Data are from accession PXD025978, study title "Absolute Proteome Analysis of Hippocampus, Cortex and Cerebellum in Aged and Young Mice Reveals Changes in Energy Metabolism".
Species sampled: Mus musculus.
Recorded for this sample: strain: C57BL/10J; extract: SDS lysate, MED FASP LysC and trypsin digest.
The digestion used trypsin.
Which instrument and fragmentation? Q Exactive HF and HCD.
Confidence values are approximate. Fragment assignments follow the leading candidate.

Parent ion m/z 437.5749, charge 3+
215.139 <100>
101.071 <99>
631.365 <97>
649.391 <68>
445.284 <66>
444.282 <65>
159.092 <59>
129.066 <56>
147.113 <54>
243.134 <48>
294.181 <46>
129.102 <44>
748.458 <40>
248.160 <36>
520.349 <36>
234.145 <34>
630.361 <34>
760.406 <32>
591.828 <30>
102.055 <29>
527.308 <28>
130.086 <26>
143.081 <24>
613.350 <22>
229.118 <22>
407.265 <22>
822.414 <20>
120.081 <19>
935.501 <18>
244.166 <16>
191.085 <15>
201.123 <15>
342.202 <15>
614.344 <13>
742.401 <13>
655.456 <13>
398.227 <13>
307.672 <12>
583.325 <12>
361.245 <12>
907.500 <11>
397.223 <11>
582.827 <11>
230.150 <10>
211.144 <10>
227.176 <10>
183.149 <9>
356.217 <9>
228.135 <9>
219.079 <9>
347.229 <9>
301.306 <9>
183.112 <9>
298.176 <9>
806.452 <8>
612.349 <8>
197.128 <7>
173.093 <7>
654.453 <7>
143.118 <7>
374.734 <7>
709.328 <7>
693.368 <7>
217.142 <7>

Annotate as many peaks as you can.
101.07 [a2]; 102.06 [E immonium]; 120.08 [F immonium]; 129.07 [b2]; 129.10 [y1-H2O]; 130.09 [y1-NH3]; 147.11 [y1]; 230.15 [y2-H2O]; 248.16 [y2]; 361.25 [y3]; 527.31 [y8²⁺]; 582.83 [y9-H2O²⁺]; 583.33 [y9-H2O²⁺ isotope]; 591.83 [y9²⁺]

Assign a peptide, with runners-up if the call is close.
GAEFREFLLTK (99%)

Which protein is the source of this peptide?
Rap1 GTPase-activating protein 2 (Rap1gap2, Q5SVL6), residues 406 to 416.

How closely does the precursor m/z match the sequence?
The m/z calculates to 437.5750, so the error is -0.1 ppm.

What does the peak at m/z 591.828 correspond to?
The ion at m/z 591.828 is y9²⁺, corresponding to the last 9 residues (EFREFLLTK), charge 2+.